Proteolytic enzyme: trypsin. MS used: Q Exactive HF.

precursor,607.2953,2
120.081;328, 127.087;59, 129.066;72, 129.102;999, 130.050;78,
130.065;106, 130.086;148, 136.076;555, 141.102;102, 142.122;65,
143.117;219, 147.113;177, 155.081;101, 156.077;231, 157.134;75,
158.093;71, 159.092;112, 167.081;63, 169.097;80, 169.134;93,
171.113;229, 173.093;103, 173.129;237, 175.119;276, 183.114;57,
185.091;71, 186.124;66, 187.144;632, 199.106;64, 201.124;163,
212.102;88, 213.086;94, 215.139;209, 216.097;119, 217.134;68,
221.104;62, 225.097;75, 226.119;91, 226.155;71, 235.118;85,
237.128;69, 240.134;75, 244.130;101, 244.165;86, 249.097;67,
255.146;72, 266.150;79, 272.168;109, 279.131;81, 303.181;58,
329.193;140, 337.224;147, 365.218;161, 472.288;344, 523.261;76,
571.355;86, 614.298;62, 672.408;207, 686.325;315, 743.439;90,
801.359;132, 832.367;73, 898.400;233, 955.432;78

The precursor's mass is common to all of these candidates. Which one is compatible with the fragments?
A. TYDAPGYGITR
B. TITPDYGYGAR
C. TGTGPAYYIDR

Select B (TITPDYGYGAR). Matched ions (b and y): 1 for A, 7 for B and 1 for C.

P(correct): 0.99
Peak identities: 136.08 (Y immonium); 158.09 (y1-17); 175.12 (y1); 187.14 (a2); 215.14 (b2); 303.18 (y3); 523.26 (y5); 686.33 (y6); 801.36 (y7); 898.40 (y8)